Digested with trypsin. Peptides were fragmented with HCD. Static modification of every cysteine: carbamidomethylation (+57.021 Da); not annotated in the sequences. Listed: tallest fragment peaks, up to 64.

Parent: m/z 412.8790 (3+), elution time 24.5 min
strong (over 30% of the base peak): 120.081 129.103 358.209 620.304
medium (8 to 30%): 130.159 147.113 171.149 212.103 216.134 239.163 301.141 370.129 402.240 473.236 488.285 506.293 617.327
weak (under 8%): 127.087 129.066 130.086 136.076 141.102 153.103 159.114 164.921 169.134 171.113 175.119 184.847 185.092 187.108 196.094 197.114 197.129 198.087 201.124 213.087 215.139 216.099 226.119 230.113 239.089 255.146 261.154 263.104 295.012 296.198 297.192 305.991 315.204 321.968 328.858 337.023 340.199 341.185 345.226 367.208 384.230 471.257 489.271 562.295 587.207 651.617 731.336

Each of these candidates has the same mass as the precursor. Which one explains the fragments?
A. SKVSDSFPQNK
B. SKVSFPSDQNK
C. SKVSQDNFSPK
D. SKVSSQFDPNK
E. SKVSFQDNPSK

The answer is SKVSSQFDPNK, option D. Matches (b and y ions) = 5 for A, 5 for B, 4 for C, 10 for D and 4 for E.

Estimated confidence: 0.99
Ions assigned: y_1+ (147.113), y_2+ (261.154), y_3+ (358.209), y_4+ (473.236), y_5+ (620.304), b_2+ (216.134), b_3+ (315.204), b_4+ (402.240), b_5+ (489.271), b_6+ (617.327), y_1-H2O+ (129.103), y_1-NH3+ (130.086), y_3-H2O+ (340.199), y_3-NH3+ (341.185), y_6-NH3+ (731.336), b_3-H2O+ (297.192), b_4-H2O+ (384.230), b_5-H2O+ (471.257), internal-VS-CO (159.114), internal-DP-CO (185.092), internal-VS (187.108), internal-SQ-H2O (198.087), internal-PN (212.103), internal-DP (213.087), internal-SQ (216.099), internal-FD (263.104), imm F (120.081)